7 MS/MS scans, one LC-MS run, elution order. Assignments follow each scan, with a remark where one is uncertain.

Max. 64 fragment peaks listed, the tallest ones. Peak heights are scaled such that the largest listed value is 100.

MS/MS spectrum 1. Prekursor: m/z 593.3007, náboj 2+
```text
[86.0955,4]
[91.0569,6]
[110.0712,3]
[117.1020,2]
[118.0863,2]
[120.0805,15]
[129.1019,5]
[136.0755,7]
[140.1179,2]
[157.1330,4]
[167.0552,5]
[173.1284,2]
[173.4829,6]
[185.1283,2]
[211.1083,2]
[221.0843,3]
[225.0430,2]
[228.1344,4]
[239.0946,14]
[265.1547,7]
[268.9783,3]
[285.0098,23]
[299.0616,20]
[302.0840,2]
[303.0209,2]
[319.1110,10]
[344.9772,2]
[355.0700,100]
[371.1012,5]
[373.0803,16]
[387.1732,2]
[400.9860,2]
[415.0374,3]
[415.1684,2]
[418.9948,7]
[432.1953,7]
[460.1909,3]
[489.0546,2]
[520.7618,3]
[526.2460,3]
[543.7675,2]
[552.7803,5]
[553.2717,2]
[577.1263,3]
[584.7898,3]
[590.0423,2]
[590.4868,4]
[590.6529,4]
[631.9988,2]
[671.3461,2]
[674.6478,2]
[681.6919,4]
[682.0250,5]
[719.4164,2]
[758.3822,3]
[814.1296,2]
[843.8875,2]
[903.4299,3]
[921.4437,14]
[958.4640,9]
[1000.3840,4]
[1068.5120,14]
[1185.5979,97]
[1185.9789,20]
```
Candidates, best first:
1. VQNKNSSYFV (confidence 99%)
Modified residues: none
Explained intensity: 35%
Marked peaks: 118.0863 (y1) | 120.0805 (immonium F) | 136.0755 (immonium Y) | 211.1083 (b2-NH3) | 228.1344 (b2) | 265.1547 (y2) | 526.2460 (b9-NH3²⁺) | 543.7675 (y9²⁺) | 584.7898 (precursor-NH3²⁺) | 671.3461 (b6) | 758.3822 (b7) | 903.4299 (b8-H2O) | 921.4437 (b8) | 958.4640 (y8) | 1068.5120 (b9) | 1185.5979 (precursor)

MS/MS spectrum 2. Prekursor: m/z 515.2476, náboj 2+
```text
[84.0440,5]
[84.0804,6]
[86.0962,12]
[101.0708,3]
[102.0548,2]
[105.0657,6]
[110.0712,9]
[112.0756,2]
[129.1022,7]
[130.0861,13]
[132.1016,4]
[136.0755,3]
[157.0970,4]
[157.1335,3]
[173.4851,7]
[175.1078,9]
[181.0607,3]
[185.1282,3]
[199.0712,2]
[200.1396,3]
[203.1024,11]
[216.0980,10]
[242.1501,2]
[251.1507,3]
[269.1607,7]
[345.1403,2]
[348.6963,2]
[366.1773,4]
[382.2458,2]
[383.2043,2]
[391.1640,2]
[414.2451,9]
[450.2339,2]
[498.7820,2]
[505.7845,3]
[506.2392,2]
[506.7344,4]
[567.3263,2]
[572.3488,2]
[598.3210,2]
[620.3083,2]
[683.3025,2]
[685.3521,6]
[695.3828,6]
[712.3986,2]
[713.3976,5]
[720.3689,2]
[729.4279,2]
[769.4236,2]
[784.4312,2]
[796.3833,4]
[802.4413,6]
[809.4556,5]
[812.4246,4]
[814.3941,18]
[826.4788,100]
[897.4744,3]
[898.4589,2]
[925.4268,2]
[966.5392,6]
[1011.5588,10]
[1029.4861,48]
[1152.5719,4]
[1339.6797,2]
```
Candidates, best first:
1. SQESTDIHL (confidence 99%)
Modified residues: none
Explained intensity: 35%
Marked peaks: 84.0440 (immonium E-H2O) | 86.0962 (immonium L/I) | 101.0708 (immonium Q) | 102.0548 (immonium E) | 110.0712 (immonium H) | 132.1016 (y1) | 199.0712 (b2-NH3) | 216.0980 (b2) | 251.1507 (y2-H2O) | 269.1607 (y2) | 345.1403 (b3) | 366.1773 (DIH internal) | 382.2458 (y3) | 506.2392 (precursor-H2O²⁺) | 506.7344 (precursor-NH3²⁺) | 598.3210 (y5) | 685.3521 (y6) | 796.3833 (y7-H2O) | 814.3941 (y7) | 925.4268 (y8-NH3) | 1029.4861 (precursor)

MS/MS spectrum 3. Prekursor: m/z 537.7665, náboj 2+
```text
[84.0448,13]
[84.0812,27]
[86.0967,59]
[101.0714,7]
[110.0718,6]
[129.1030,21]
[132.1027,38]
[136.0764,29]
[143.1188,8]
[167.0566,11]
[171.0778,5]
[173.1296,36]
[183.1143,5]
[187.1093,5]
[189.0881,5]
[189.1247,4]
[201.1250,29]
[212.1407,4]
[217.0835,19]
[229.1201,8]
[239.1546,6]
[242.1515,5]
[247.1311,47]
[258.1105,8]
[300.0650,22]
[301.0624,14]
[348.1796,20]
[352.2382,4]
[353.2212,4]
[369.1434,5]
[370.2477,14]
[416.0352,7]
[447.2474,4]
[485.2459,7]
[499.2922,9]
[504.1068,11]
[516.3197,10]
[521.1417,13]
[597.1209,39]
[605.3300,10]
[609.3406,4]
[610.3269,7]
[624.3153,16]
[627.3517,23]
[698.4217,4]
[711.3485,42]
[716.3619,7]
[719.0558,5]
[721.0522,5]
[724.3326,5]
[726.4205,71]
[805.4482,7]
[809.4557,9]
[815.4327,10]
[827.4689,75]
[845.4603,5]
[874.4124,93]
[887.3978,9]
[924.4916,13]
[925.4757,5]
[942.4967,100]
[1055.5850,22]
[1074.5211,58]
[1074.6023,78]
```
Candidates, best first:
1. SLHEEQYGL-(-0.98) (confidence 35%)
2. another sequence or form (confidence 65%)
Marked peaks: 84.0448 (immonium E-H2O) | 86.0967 (immonium L/I) | 101.0714 (immonium Q) | 110.0718 (immonium H) | 136.0764 (immonium Y) | 173.1296 (a2) | 183.1143 (b2-H2O) | 201.1250 (b2) | 485.2459 (y8-H2O²⁺) | 724.3326 (b6) | 874.4124 (y7) | 887.3978 (b7) | 1074.5211 (precursor)

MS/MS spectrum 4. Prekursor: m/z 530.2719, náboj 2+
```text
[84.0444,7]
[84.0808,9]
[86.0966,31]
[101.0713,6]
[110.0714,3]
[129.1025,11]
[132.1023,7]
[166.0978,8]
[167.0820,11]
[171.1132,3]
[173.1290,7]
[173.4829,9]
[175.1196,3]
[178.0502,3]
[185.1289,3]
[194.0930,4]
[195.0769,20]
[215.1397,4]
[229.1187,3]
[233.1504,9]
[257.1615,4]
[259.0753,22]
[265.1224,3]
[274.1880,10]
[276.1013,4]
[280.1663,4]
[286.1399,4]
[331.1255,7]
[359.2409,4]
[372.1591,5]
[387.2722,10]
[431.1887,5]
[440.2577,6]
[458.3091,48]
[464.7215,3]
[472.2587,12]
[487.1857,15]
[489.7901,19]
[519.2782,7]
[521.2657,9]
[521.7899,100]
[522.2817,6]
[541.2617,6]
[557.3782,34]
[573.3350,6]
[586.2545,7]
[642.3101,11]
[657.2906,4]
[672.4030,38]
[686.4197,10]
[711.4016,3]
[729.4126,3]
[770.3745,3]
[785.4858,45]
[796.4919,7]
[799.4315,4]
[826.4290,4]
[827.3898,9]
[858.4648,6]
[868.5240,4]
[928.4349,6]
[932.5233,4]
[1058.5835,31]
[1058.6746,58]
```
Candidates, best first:
1. SQDPLTGQTI (confidence 99%)
Modified residues: none
Explained intensity: 17%
Marked peaks: 84.0444 (immonium Q-NH3) | 86.0966 (immonium L/I) | 101.0713 (immonium Q) | 132.1023 (y1) | 215.1397 (y2-H2O) | 233.1504 (y2) | 331.1255 (b3) | 519.2782 (y5) | 521.2657 (precursor-H2O²⁺) | 541.2617 (b5) | 642.3101 (b6) | 711.4016 (y7-H2O) | 729.4126 (y7) | 826.4290 (y8-H2O) | 827.3898 (b8) | 928.4349 (b9)
Another precursor seems to contribute: QM(+15.99)LDVAIRV, charge 2, m/z 530.80; its peaks: 274.1880 (y2) | 276.1013 (b2) | 387.2722 (y3) | 458.3091 (y4) | 557.3782 (y5) | 672.4030 (y6) | 785.4858 (y7) | 932.5233 (y8)

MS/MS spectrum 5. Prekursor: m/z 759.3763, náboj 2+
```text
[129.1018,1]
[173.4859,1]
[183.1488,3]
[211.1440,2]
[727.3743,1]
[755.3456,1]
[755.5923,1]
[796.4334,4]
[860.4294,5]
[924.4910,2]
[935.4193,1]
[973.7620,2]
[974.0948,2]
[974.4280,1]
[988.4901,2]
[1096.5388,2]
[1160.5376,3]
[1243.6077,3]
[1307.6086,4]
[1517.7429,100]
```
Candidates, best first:
1. PLFGDQPENM(+15.99)VRV (confidence 90%)
Modified residues: oxidation on M10
Explained intensity: 92%
Marked peaks: 183.1488 (a2) | 211.1440 (b2) | 727.3743 (precursor-CH4SO²⁺) | 796.4334 (y7-CH4SO) | 860.4294 (y7) | 924.4910 (y8-CH4SO) | 988.4901 (y8) | 1096.5388 (y10-CH4SO) | 1160.5376 (y10) | 1243.6077 (y11-CH4SO) | 1307.6086 (y11) | 1517.7429 (precursor)

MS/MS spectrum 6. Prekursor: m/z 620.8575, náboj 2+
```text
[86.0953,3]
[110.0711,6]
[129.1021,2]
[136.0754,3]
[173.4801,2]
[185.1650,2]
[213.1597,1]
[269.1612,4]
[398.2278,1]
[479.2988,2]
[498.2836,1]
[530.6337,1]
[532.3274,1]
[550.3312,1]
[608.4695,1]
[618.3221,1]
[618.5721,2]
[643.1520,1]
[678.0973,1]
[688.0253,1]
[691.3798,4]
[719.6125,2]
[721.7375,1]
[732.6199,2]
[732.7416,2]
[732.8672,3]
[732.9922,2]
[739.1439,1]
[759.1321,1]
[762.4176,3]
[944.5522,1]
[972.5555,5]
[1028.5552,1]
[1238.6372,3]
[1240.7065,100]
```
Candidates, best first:
1. VLLSHPDPLHL (confidence 90%)
Modified residues: none
Explained intensity: 79%
Marked peaks: 86.0953 (immonium L/I) | 110.0711 (immonium H) | 185.1650 (a2) | 213.1597 (b2) | 269.1612 (y2) | 479.2988 (y4) | 532.3274 (b5-H2O) | 550.3312 (b5) | 691.3798 (y6) | 762.4176 (b7) | 944.5522 (a9) | 972.5555 (b9) | 1028.5552 (y9) | 1240.7065 (precursor)

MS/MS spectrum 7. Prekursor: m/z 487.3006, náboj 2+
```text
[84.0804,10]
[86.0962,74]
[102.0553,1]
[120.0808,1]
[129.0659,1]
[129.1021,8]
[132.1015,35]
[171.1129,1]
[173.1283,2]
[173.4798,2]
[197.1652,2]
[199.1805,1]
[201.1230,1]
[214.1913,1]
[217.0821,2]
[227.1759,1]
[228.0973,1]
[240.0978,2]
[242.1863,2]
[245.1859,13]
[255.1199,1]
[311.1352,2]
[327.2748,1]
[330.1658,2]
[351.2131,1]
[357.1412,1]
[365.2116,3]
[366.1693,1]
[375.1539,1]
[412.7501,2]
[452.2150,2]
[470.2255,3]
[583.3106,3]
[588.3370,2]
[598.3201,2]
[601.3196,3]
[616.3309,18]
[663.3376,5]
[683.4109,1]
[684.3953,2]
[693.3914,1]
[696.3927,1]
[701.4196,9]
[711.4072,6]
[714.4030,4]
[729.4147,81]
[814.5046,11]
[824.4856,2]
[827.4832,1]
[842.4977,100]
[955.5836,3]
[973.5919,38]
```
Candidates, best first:
1. KLGTSELLL (confidence 99%)
Modified residues: none
Explained intensity: 89%
Marked peaks: 84.0804 (immonium K-NH3) | 86.0962 (immonium L/I) | 102.0553 (immonium E) | 132.1015 (y1) | 171.1129 (LG internal) | 214.1913 (a2) | 217.0821 (SE internal) | 227.1759 (y2-H2O) | 242.1863 (b2) | 245.1859 (y2) | 330.1658 (SEL internal) | 365.2116 (b7²⁺) | 375.1539 (GTSE internal) | 412.7501 (b8-H2O²⁺) | 588.3370 (a6) | 598.3201 (b6-H2O) | 616.3309 (b6) | 701.4196 (a7) | 711.4072 (b7-H2O) | 714.4030 (y7-H2O) | 729.4147 (b7) | 814.5046 (a8) | 824.4856 (b8-H2O) | 827.4832 (y8-H2O) | 842.4977 (b8) | 973.5919 (precursor)

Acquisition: Organism of origin: Homo sapiens. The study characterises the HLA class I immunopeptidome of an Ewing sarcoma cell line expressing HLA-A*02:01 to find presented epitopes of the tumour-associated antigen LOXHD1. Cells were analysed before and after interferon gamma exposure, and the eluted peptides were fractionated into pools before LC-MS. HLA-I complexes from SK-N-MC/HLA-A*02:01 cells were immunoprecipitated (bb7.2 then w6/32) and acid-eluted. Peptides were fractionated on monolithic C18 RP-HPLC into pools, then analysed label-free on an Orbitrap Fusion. Recorded for this sample: run type: fraction series; strain: SK-N-MC expressing HLA-A*02:01; material: cells; health: Ewing sarcoma; treatment: untreated; extract: HLA class I peptides (bb7.2 immunoprecipitation); fraction: 6. Protease digestion: not performed. Measured on Orbitrap Fusion.